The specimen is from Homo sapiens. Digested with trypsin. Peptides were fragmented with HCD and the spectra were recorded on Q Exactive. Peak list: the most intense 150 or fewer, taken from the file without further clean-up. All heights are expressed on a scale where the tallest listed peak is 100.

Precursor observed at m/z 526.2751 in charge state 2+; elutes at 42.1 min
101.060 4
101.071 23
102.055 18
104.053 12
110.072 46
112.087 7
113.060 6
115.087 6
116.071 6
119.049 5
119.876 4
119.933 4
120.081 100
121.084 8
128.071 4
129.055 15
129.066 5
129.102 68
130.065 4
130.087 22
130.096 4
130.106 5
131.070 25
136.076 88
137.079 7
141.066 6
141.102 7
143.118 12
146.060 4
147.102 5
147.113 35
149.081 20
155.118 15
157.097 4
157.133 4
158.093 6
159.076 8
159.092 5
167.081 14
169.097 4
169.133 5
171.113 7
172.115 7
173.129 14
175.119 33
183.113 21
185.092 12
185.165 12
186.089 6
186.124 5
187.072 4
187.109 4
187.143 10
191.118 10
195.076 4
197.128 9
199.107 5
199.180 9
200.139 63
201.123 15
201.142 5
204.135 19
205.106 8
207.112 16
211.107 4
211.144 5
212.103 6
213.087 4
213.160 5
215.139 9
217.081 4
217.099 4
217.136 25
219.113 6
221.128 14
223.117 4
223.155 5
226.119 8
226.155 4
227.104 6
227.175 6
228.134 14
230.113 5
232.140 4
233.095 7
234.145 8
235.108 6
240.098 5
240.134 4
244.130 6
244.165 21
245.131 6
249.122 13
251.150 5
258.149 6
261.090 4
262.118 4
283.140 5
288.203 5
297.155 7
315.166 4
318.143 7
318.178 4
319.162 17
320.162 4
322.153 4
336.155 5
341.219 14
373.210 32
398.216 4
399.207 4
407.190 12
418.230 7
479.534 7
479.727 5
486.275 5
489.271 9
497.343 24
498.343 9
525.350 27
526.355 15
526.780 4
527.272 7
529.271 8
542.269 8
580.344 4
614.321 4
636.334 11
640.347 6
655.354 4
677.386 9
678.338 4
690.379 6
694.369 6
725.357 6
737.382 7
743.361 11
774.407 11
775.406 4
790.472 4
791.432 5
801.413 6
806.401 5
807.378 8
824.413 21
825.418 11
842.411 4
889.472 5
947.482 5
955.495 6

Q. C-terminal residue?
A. It is lysine (K).

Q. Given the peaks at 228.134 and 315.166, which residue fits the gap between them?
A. The two peaks differ by 87.032; this matches serine (S), residue mass 87.032.

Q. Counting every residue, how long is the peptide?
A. 10 residues.

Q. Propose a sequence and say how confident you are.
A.
1. NLSTFAVDGK, 99%

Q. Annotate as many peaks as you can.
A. 147.113 y1, 204.135 y2, 319.162 y3, 418.230 y4, 489.271 y5, 636.334 y6, 737.382 y7, 824.413 y8, 228.134 b2, 315.166 b3, 129.102 y1-H2O, 130.087 y1-NH3, 186.124 y2-H2O, 187.109 y2-NH3, 806.401 y8-H2O, 211.107 b2-NH3, 297.155 b3-H2O, 200.139 a2, 318.143 int STF-H2O, 320.162 int TFA, 336.155 int STF, 407.190 int STFA, 120.081 imm(F), 121.084 imm(F) iso1, 201.142 a2 iso1, 825.418 y8 iso1

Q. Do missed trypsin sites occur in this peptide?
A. Count: 0.

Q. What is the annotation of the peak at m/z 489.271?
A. You are looking at y5 at m/z 489.271, which corresponds to the last 5 residues (AVDGK), charge 1+.